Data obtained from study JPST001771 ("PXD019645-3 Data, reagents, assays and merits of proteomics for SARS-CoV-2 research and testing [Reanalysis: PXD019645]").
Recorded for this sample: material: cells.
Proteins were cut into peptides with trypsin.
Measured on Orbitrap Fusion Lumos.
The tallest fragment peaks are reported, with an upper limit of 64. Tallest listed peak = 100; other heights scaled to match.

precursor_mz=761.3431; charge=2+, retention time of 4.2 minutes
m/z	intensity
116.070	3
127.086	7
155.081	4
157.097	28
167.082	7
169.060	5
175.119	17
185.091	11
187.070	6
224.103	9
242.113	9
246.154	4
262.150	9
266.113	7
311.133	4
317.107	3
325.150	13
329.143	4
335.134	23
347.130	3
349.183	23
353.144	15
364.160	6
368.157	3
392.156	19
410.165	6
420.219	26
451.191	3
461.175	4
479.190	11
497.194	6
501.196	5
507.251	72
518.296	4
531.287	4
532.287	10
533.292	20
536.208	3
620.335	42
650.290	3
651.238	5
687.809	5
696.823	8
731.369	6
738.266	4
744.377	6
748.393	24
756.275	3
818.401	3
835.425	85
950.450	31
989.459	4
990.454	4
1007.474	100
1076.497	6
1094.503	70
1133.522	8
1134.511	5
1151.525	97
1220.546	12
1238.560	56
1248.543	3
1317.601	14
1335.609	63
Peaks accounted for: 1007.474 y10+ | 1151.525 y12+ | 835.425 y8+ | 507.251 y5+ | 1094.503 y11+ | 1335.609 y14+ | 1238.560 y13+ | 620.335 y6+ | 950.450 y9+ | 157.097 internal PS-CO | 420.219 y4+ | 748.393 y7+ | 349.183 y3+ | 175.119 y1+ | 353.144 b4-H2O+ | 1317.601 y14-H2O+ | 1220.546 y13-H2O+ | 185.091 internal PS | 262.150 y2+ | 242.113 internal GPS | 224.103 internal GPS-H2O | 1133.522 y12-H2O+ | 696.823 y15++ | 167.082 internal PS-H2O | 266.113 b3-H2O+ | 127.086 internal GP-CO | 731.369 y7-NH3+ | 410.165 b5-H2O+ | 187.070 b2+ | 497.194 b6-H2O+ | 1076.497 y11-H2O+ | 501.196 internal PSGSGD | 687.809 y15-H2O++ | 169.060 b2-H2O+ | 990.454 y10-NH3+ | 329.143 internal PSGS | 989.459 y10-H2O+ | 155.081 internal GP | 756.275 b9-H2O+ | 818.401 y8-NH3+ | 317.107 internal GSGD
Peptide matches:
1) EGPSGSGDSQLSASSR | 99%
PTMs: none
Calculated mass: 1520.6703 Da
Precursor mass error: +0.9 ppm
Intensity explained: 85%
Backbone bonds with an ion: 15 of 15
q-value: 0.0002
Order not shown by the fragments: none